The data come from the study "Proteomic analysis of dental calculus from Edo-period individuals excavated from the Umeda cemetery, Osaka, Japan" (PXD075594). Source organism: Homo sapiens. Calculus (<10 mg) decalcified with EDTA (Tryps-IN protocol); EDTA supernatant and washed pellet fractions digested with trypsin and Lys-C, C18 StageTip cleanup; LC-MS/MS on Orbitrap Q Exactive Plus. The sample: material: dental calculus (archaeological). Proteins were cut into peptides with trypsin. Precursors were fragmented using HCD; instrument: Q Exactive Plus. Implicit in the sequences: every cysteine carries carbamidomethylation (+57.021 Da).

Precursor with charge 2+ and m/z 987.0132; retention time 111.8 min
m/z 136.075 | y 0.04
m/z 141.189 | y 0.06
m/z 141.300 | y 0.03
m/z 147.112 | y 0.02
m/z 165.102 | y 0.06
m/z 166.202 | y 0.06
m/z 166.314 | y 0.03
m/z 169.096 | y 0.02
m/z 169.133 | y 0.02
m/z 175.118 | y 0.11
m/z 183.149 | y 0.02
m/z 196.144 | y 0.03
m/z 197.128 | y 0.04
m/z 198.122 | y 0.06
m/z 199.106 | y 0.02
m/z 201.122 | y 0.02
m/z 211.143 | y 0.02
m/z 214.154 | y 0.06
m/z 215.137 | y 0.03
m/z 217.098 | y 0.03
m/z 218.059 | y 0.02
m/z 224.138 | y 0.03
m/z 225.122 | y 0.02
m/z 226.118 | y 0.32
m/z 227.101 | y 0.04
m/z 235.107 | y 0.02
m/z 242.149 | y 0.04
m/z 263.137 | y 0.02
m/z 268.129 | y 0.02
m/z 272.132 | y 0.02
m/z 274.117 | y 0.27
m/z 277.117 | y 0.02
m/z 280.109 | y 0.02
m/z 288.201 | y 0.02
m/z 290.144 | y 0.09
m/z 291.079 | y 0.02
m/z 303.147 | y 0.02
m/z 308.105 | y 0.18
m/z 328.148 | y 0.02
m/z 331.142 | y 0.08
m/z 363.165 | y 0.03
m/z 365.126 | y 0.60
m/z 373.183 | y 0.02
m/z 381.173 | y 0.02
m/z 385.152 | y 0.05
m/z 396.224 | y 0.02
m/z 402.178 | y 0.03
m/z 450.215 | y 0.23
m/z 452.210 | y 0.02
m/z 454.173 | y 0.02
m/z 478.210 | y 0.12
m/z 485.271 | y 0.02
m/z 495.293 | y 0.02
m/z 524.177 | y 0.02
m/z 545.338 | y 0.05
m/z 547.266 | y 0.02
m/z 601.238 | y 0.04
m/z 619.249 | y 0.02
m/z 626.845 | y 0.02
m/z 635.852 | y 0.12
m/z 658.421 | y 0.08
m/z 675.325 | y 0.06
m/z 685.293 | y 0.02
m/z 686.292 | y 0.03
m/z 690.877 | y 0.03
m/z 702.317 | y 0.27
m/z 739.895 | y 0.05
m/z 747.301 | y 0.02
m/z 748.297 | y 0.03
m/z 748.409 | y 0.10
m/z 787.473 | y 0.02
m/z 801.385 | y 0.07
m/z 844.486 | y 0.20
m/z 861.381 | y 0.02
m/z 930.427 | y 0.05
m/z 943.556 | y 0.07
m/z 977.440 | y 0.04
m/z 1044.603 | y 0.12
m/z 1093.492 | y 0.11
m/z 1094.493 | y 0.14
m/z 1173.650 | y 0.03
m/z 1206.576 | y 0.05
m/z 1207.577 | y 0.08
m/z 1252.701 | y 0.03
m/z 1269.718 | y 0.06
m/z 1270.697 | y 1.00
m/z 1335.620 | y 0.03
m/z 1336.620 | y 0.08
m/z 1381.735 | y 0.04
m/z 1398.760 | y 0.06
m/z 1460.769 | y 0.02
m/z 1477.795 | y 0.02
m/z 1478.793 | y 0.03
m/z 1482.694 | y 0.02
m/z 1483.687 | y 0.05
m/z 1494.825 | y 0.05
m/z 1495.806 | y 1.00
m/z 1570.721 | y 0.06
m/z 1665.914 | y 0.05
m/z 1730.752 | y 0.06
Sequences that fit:
- FCGLPQPETVGQ(deam)LGTVLR | 99%
Modifications: deamidation on Q12; Mass error: +1.5 ppm; Share of listed intensity explained: 64%; Species: Homo sapiens; Precursor neutral mass: 1972.012 Da
Explained peaks: 1270.697 [y(12)], 1495.806 [y(14)], 365.126 [b(3)], 226.118 [int. PQ], 450.215 [a(4)], 844.486 [y(8)], 308.105 [b(2)], 478.210 [b(4)], 1044.603 [y(10)], 635.852 [y(12)++], 175.118 [y(1)], 748.409 [y(14)++], 331.142 [int. CGL], 658.421 [y(6)], 943.556 [y(9)], 198.122 [int. PQ-CO], 1398.760 [y(13)], 545.338 [y(5)], 1665.914 [y(16)], 739.895 [y(14)-NH3++], 1381.735 [y(13)-NH3], 227.101 [int. PE], 1173.650 [y(11)], 1478.793 [y(14)-NH3], 690.877 [y(13)-H2O++], 686.292 [b(6)-NH3], 452.210 [int. PQPE], 626.845 [y(12)-H2O++], 1477.795 [y(14)-H2O], 288.201 [y(2)], 218.059 [int. CG], 201.122 [int. TV], 787.473 [y(7)], 280.109 [a(2)], 328.148 [int. PET], 183.149 [int. LP-CO], 199.106 [int. PE-CO], 396.224 [int. GLPQ], 211.143 [int. LP]